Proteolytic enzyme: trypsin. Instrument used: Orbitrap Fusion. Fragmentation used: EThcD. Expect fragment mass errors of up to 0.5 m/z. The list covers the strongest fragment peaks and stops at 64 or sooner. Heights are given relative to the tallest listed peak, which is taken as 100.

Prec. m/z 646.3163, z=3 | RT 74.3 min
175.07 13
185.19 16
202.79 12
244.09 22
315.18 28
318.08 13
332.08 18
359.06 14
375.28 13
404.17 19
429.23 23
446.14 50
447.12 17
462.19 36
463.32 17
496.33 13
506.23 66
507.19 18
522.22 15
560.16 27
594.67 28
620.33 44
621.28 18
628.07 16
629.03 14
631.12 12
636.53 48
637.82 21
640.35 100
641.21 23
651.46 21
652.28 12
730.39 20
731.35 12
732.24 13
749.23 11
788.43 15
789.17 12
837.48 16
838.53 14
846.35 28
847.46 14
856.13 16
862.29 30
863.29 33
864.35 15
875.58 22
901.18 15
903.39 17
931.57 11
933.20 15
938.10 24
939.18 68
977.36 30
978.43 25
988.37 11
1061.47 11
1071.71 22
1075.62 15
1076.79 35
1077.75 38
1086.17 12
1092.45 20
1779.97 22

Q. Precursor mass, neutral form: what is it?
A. The calculation (m/z − 1.00728) × 3 returns 1935.927 Da.

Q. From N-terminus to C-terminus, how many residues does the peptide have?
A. Peptide length = 16 residues.

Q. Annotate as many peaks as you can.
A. 175.07 y1 +R, 375.28 y3 +IS, 522.22 y4 +F, 636.53 y5 +N, 749.23 y6 +I, 862.29 y7 +L, 359.06 z3 +ISR, 506.23 z4 +F, 620.33 z5 +N, 1075.62 z9, 429.23 b3 +NWQ, 594.67 b10^2+, 651.46 b11^2+ +I, 318.08 c2 +NW, 446.14 c3 +Q, 560.16 c4 +N, 631.12 c5 +A, 732.24 c6 +T, 863.29 c7 +M, 977.36 c8 +N, 1092.45 c9 +D, 1779.97 c15, 244.09 y2-H2O, 846.35 z7 or b7, 640.35 precursor-H2O^3+

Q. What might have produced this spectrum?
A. NWQNATMNDLINFISR
Estimated confidence: secure
Competing matches: none